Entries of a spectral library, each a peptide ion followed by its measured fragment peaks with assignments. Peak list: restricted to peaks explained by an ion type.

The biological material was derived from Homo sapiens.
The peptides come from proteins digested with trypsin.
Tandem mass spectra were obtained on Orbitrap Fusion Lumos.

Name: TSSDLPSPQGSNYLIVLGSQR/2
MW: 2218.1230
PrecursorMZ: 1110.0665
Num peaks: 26
161.090 7 a2+
175.120 8 y1+
189.088 9 b2+
226.118 11 internal-PQ
373.131 12 b4-H2O+
390.207 12 y3+
391.146 37 b4+
410.204 8 internal-PSPQ
447.230 48 y4+
476.234 21 a5+
486.215 11 b5-H2O+
504.228 14 b5+
560.315 46 y5+
659.384 50 y6+
757.903 11 y14-NH3++
766.413 56 y14++
772.468 27 y7+
858.459 35 y16++
885.558 22 y8+
1048.610 18 y9+
1162.641 18 y10+
1249.692 14 y11+
1306.710 45 y12+
1531.820 76 y14+
1618.864 14 y15+
1715.903 100 y16+
Match probability: 99%

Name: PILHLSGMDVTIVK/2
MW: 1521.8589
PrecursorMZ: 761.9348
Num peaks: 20
129.102 29 y1-H2O+
147.112 35 y1+
183.149 34 a2+
187.144 19 internal-TI-CO
211.144 46 b2+
215.139 17 internal-TI
246.180 34 y2+
251.150 100 internal-LH
364.234 16 internal-ILH
461.287 33 b4+
573.806 18 b11-H2O++
600.320 21 y11++
630.334 17 b12-H2O++
949.503 39 y9+
964.496 30 b9+
1062.580 28 y10+
1063.571 49 b10+
1146.589 32 b11-H2O+
1164.599 33 b11+
1199.639 27 y11+
Match probability: 99%

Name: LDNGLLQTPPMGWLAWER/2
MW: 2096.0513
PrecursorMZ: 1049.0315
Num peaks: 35
175.119 4 y1+
242.149 3 internal-LQ
284.195 3 internal-GLL
285.155 9 internal-NGL
287.098 7 internal-DNG
304.161 2 y2+
325.185 4 internal-LQT-H2O
343.198 3 internal-LQT
372.186 3 a4+
382.170 3 b4-H2O+
383.156 8 b4-NH3+
400.183 10 b4+
485.272 8 a5+
490.241 4 y3+
496.241 11 b5-NH3+
513.268 8 b5+
561.278 7 y4+
609.324 3 b6-NH3+
621.803 4 y10++
622.310 5 y10++ isotope
626.347 2 b6+
674.359 3 y5+
838.437 3 b8-NH3+
855.463 3 b8+
917.461 7 y7+
1145.561 11 y9+
1225.585 6 y10-NH3+
1242.608 100 y10+
1325.630 2 y11-H2O+
1343.656 30 y11+
1453.695 4 y12-H2O+
1454.685 7 y12-NH3+
1471.717 20 y12+
1567.775 3 y13-NH3+
1584.797 14 y13+
Match probability: 99%